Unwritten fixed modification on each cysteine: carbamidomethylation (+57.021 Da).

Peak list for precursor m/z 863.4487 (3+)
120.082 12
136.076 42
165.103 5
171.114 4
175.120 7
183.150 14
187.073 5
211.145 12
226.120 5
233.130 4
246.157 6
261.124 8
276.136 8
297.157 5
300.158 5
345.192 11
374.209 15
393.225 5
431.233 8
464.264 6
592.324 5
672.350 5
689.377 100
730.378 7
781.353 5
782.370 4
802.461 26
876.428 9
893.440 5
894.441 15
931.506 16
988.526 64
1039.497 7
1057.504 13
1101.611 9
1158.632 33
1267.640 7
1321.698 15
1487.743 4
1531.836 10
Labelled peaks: {"175.120": "y1 +R", "246.157": "y2 +A", "393.225": "y3 +F", "464.264": "y4 +A", "592.324": "y5 +Q", "689.377": "y6 +P", "345.192": "y6^2+", "802.461": "y7 +L", "931.506": "y8 +E", "988.526": "y9 +G", "1101.611": "y10 +L", "1158.632": "y11 +G", "1321.698": "y12 +Y", "1531.836": "y14 +PL", "276.136": "b2 +FQ", "781.353": "b7", "894.441": "b8 +I", "1057.504": "b9 +Y", "1267.640": "b11 +PL", "672.350": "y6-17", "876.428": "b8-18", "1039.497": "b9-18", "171.114": "int GL", "183.150": "int PL-28", "187.073": "int GE", "211.145": "int PL", "226.120": "int PQ", "233.130": "int PY-28", "261.124": "int PY", "297.157": "int PQA", "300.158": "int LGE", "374.209": "int PYI", "431.233": "int PLYG", "120.082": "imm(F)", "136.076": "imm(Y)"}
Assignment: FQGTSPYIYPLYGLGELPQAFAR (confidence 0.99)
PTMs: none
Formula: C124H178N28O33
Monoisotopic mass: 2587.3111 Da
Bond coverage: 16 of 22
Protein: Guanosine nucleotide diphosphate dissociation inhibitor 2 (GDI2, O24653)
Location: 218-240
Precursor neutral mass: 2587.324 Da

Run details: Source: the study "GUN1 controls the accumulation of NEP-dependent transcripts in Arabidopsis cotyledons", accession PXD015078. The analysed material came from Arabidopsis thaliana. Conditions of this sample: strain: Col-0; genotype: wild type; material: seedlings (cotyledons); treatment: lincomycin; time: 6 days after sowing; extract: soluble protein fraction. Digestion protease: trypsin. Measured on Q Exactive.